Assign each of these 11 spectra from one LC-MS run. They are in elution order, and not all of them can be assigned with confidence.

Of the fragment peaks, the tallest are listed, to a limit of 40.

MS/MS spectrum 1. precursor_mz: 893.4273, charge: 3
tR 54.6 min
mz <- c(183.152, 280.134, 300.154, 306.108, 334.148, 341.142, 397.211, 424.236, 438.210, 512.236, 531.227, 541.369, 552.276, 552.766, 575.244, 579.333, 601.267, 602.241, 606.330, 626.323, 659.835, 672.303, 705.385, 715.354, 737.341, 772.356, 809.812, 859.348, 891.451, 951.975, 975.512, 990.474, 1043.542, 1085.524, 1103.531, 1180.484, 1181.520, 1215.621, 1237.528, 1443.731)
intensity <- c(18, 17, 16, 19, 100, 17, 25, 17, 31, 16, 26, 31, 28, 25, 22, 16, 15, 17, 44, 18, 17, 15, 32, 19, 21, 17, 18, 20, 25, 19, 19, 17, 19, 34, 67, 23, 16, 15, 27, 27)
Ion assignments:
y3 334.148
y13 1180.484
y14 1237.528
b3 341.142
b7 737.341
b11 1103.531
b11-H2O 1085.524
internal LGE 300.154
internal M[Oxidation]AS 306.108
Likeliest peptide: DPQPLGEPPATPAAVGPTTM[Oxidation]ASGGGAPM[Oxidation]A, probability 60%

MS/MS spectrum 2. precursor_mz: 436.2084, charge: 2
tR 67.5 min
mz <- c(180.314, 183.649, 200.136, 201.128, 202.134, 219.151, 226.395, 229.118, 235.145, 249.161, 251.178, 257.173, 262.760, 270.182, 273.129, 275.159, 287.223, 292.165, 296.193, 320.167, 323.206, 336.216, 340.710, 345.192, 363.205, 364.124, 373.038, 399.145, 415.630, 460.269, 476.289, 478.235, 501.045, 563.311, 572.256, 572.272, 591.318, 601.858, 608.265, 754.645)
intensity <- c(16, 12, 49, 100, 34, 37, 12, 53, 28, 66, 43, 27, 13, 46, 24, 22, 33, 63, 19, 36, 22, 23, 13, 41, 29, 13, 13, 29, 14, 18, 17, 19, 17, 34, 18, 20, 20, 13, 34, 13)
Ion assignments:
y4 572.256
b2 229.118
b5 591.318
Likeliest peptide: DLAKYIC[+45.9877], probability 90%

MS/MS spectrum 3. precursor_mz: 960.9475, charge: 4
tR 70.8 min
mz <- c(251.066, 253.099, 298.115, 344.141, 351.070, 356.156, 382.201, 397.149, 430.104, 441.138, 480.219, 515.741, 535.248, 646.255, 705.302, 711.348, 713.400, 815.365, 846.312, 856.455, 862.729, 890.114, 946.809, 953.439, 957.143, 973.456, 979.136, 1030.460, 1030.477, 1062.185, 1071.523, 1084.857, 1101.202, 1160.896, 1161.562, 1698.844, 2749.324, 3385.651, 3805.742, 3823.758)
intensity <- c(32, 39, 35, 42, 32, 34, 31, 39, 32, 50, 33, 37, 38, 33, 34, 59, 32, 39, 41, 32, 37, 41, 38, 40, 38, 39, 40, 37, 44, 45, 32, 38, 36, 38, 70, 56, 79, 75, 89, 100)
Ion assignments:
y10 1030.460
y10(2+) 515.741
y6-NH3(2+) 344.141
b4-NH3 441.138
Likeliest peptide: DNNNSNFTWTGASKYNLNGRESIINPGTAM[Oxidation]ASHKD, probability 55%

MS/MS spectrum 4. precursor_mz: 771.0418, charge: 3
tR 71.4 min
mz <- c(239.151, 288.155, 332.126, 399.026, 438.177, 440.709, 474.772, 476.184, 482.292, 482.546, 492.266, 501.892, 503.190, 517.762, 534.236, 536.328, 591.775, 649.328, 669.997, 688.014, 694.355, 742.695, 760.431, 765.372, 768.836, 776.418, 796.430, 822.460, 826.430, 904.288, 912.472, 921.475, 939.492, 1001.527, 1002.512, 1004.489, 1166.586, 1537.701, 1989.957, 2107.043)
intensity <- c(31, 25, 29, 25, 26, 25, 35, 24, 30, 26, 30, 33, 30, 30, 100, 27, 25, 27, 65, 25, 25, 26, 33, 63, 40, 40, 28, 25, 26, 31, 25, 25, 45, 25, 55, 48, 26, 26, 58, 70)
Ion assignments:
y17(3+) 694.355
b4 534.236
b9(2+) 591.775
b16(2+) 1004.489
b17 2107.043
b12-NH3(2+) 768.836
b16-H2O 1989.957
prec-NH3(3+) 765.372
internal MEQN 503.190
Likeliest peptide: DDFRIKFEMEQNLRQGVDA, probability 60%

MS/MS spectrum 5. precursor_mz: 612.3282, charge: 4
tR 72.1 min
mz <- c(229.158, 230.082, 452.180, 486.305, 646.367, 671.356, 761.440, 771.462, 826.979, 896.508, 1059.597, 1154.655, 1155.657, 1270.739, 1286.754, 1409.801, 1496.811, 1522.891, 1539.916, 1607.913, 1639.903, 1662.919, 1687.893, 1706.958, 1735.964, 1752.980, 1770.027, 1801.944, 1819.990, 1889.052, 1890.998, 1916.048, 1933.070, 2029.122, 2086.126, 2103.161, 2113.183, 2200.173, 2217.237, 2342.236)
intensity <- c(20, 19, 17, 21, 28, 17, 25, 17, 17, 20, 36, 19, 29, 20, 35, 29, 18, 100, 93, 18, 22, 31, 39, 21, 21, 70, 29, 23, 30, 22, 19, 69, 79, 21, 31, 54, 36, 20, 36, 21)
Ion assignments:
y2 229.158
y4 486.305
y11 1286.754
y13 1539.916
y15 1770.027
y16 1933.070
y18 2103.161
y19 2217.237
y9-NH3 1059.597
y13-NH3 1522.891
y13-H2O(2+) 761.440
y15-NH3 1752.980
y16-NH3 1916.048
y17-NH3 2029.122
y18-NH3 2086.126
y19-NH3 2200.173
Likeliest peptide: DNNGLYTEPRPIGTRYLTRPL, probability 90%
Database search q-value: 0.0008

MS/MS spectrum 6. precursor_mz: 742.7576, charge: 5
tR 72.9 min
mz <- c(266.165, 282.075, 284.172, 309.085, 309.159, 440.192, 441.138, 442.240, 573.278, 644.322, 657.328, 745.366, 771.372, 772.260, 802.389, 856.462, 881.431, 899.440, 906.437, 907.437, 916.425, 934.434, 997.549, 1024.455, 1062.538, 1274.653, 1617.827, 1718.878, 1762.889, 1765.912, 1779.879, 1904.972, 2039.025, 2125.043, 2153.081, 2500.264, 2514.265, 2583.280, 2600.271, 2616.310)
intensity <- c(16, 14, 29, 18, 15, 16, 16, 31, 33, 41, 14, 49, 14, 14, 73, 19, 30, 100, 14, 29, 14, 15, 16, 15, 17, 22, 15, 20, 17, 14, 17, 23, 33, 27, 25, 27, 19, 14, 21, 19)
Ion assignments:
y2 284.172
y4 442.240
y5 573.278
y6 644.322
y7 745.366
y8 802.389
y9 899.440
y9-H2O 881.431
y25-NH3 2600.271
b4-NH3 441.138
Likeliest peptide: DNNNSNFTWTGASKYNLNGRESIINPGTAMASHK, probability 60%

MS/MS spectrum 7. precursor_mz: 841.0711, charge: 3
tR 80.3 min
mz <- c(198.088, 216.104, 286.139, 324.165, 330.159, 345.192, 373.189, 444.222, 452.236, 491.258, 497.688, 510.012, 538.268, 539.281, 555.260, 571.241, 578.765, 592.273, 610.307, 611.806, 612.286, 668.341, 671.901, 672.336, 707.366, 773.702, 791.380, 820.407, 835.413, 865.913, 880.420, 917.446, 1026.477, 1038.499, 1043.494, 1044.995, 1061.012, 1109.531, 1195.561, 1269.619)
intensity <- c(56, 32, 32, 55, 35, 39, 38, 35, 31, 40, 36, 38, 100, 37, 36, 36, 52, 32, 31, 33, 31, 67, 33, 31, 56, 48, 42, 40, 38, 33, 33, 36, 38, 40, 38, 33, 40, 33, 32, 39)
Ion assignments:
y9 791.380
b4 538.268
b10(2+) 578.765
b11 1269.619
b15(2+) 865.913
b21(2+) 1109.531
b23(2+) 1195.561
b3-H2O 373.189
b20-H2O(2+) 1043.494
prec-NH3(3+) 835.413
Likeliest peptide: DKFFPMSGVM[Oxidation]IFGKESAGASNTAL, probability 65%; DKFFPM[Oxidation]SGVMIFGKESAGASNTAL, probability 25%
The peaks do not settle the modification site.

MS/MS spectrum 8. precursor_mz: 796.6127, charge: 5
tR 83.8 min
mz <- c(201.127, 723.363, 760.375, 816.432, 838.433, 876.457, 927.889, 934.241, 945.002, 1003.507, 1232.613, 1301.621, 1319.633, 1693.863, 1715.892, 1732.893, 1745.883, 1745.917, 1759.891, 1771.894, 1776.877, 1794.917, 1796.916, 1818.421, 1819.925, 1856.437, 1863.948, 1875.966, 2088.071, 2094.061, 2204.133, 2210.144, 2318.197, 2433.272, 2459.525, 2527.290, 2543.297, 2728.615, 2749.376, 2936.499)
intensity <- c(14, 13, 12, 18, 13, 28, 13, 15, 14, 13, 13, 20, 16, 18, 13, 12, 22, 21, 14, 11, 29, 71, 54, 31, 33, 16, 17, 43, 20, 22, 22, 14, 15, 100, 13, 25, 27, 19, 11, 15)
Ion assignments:
y15 1794.917
y17 2094.061
y20 2433.272
y31(2+) 1745.883
y33(2+) 1875.966
b8 876.457
b12 1232.613
b13 1319.633
b17 1771.894
y15-H2O 1776.877
y19-H2O 2318.197
y21-H2O 2543.297
y30-NH3(2+) 1693.863
b13-H2O 1301.621
a2 201.127
Likeliest peptide: DLLFSRGSPAGMSVQPKNWLPGPC[+45.9877]YRQQRVSKTKT, probability 90%

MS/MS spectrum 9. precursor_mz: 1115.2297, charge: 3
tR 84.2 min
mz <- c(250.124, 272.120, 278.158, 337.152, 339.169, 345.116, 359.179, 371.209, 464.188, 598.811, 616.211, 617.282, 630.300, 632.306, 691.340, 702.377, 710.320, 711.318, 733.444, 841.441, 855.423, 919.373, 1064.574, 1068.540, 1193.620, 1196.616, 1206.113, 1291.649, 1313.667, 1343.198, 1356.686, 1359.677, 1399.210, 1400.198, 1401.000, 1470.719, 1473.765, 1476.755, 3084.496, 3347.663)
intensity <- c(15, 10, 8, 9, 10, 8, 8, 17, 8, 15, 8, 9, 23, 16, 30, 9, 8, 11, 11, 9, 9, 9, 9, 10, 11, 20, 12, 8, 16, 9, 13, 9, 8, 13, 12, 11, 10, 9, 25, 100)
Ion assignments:
y7 691.340
b5 630.300
b9 1068.540
b10 1196.616
b10(2+) 598.811
b11 1359.677
b19(2+) 1206.113
b23(2+) 1399.210
b4-NH3(2+) 250.124
b6-NH3 710.320
internal LMN 359.179
Likeliest peptide: DRLMNPLIDQYLYYLNRTQNQSGSAQNK, probability 90%
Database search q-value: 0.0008

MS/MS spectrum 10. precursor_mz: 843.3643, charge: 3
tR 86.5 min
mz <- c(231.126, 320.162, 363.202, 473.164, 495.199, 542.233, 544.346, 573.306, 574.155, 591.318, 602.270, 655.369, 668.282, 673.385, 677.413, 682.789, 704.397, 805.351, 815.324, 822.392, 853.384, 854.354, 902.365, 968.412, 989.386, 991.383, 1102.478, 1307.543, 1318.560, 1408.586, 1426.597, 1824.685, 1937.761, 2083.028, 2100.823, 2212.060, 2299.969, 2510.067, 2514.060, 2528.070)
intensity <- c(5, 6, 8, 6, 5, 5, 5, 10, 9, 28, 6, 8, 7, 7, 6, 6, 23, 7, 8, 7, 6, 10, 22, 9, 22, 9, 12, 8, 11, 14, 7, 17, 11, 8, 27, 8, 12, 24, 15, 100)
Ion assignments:
y4 574.155
y6 815.324
y7 902.365
y8 989.386
y8(2+) 495.199
y9 1102.478
y10(2+) 602.270
y11 1318.560
y15 1824.685
y16 1937.761
y17 2100.823
y19 2299.969
b5 591.318
b6 704.397
b7 853.384
b8 968.412
b12 1426.597
b18 2083.028
b19 2212.060
b5-H2O 573.306
b11-H2O 1307.543
b12-H2O 1408.586
b14-NH3(2+) 805.351
prec 2528.070
internal AKY 363.202
internal DNQD 473.164
Likeliest peptide: DLAKYIC[+45.9877]DNQDTISSKLKEC[+45.9877]C[+45.9877], probability 90%

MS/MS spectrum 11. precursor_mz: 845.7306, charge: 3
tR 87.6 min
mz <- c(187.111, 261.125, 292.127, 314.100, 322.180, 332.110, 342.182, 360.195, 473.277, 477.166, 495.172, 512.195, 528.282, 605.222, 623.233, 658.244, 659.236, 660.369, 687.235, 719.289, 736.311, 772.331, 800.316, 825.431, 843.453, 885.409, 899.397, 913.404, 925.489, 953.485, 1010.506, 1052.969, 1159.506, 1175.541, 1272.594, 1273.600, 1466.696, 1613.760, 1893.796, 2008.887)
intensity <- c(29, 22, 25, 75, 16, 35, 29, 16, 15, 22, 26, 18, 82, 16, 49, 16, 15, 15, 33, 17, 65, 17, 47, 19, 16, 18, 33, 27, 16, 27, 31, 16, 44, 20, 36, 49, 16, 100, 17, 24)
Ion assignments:
y2 187.111
y5 528.282
b3 332.110
b4 495.172
b5 623.233
b6 736.311
b19(2+) 1052.969
b3-H2O 314.100
b4-H2O 477.166
b5-H2O 605.222
b6-NH3 719.289
internal PPF 342.182
internal LPYV 473.277
Likeliest peptide: DSEYQLPYVLGSAHQGC[+45.9877]LPPFPA, probability 90%

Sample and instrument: Sample details: organism: adeno-associated virus (recombinant vector); material: purified recombinant AAV vector preparation. enzyme=Asp-N. Mass spectrometer used: timsTOF fleX MALDI-2.